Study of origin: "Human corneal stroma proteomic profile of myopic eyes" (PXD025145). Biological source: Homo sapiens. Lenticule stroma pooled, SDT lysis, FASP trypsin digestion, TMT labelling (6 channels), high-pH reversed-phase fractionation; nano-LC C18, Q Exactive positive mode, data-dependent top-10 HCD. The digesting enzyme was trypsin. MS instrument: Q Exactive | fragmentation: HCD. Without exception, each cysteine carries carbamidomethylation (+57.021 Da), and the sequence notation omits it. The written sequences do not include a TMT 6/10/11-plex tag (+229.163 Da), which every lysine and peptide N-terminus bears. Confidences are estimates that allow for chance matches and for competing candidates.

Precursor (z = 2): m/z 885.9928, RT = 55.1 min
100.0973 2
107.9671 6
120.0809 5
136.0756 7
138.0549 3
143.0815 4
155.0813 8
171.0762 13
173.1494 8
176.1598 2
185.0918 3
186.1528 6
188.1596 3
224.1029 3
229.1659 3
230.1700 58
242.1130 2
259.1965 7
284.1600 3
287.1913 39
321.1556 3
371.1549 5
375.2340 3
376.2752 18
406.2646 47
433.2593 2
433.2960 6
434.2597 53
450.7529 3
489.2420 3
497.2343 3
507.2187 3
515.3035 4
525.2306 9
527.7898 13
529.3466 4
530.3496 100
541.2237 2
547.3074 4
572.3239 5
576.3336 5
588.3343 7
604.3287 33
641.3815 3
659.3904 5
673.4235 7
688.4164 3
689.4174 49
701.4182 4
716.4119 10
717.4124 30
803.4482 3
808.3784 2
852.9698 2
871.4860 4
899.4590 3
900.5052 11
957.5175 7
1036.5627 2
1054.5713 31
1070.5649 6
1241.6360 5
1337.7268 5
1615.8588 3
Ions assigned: 376.2752 -> y1 +K; 433.2960 -> y2 +G; 530.3496 -> y3 +P; 659.3904 -> y4 +E; 716.4119 -> y5 +G; 803.4482 -> y6 +S; 900.5052 -> y7 +P; 450.7529 -> y7++; 957.5175 -> y8 +G; 1054.5713 -> y9 +P; 527.7898 -> y9++; 1337.7268 -> y12 +P[Oxidation]GL; 287.1913 -> b1 +G; 434.2597 -> b2 +F; 547.3074 -> b3 +P[Oxidation]; 604.3287 -> b4 +G; 717.4124 -> b5 +L; 871.4860 -> b7 +PG; 1241.6360 -> b11; 641.3815 -> y4-H2O; 1036.5627 -> y9-H2O; 259.1965 -> a1; 406.2646 -> a2; 576.3336 -> a4; 689.4174 -> a5; 143.0815 -> P[Oxidation]G-CO internal; 155.0813 -> PG internal; 171.0762 -> P[Oxidation]G internal; 185.0918 -> PS internal; 224.1029 -> GPS-H2O internal; 242.1130 -> GPS internal; 284.1600 -> P[Oxidation]GL internal; 371.1549 -> PSGE internal; 525.2306 -> PGPSGE internal; 120.0809 -> imm F; 230.1700 -> tag ion
Peptide call: GFP[Oxidation]GLPGPSGEPGK, probability 90%
Modifications: oxidation on P3 | Calculated monoisotopic mass: 1769.9718 Da | Bonds covered: 13 of 13 | Neutral mass: 1769.971 Da | Order taken from the database: none